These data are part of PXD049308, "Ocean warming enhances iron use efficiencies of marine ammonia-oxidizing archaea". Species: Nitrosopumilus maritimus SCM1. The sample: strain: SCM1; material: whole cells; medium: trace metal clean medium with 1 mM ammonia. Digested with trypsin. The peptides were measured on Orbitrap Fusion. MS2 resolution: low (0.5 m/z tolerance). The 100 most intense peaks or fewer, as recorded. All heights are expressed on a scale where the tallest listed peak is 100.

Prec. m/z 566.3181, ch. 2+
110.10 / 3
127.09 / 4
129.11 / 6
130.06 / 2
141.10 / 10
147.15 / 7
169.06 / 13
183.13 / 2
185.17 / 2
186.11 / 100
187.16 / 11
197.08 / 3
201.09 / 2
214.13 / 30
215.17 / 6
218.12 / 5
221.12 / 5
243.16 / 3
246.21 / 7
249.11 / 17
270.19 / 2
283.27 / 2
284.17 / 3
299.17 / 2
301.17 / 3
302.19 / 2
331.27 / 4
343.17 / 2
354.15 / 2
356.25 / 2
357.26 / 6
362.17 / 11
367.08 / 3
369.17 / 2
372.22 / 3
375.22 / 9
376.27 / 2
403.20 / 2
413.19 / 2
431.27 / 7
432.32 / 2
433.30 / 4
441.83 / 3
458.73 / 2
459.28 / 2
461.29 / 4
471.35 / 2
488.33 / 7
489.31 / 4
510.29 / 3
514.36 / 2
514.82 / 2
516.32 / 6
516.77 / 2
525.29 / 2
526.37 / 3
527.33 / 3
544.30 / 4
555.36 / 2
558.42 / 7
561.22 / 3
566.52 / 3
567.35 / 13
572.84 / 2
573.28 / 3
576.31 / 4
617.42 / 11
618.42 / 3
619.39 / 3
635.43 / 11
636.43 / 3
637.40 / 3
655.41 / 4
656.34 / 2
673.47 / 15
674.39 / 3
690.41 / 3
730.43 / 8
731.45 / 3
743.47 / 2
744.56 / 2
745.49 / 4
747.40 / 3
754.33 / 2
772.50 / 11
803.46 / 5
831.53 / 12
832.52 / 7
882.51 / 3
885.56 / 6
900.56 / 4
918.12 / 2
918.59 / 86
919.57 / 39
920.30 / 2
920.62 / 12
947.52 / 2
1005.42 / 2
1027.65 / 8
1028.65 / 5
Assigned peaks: 147.15 -> y1 +K; 246.21 -> y2 +V; 375.22 -> y3 +E; 488.33 -> y4 +I; 617.42 -> y5 +E; 730.43 -> y6 +I; 831.53 -> y7 +T; 918.59 -> y8 +S; 214.13 -> b2 +NV; 301.17 -> b3 +S; 129.11 -> y1-H2O; 471.35 -> y4-NH3; 900.56 -> y8-H2O; 197.08 -> b2-NH3; 284.17 -> b3-NH3; 186.11 -> a2; 376.27 -> y3 isotope; 618.42 -> y5 isotope; 731.45 -> y6 isotope; 832.52 -> y7 isotope; 919.57 -> y8 isotope
Peptide candidates:
1) NVSTIEIEVK: firm
Modifications: none
Formula: C49H86N12O18
Protein match: DNA/RNA-binding protein Alba (albA, A9A323)
Protein positions: 82-91
Organism: Nitrosopumilus maritimus
Order not fixed by the main ion series: N1-V2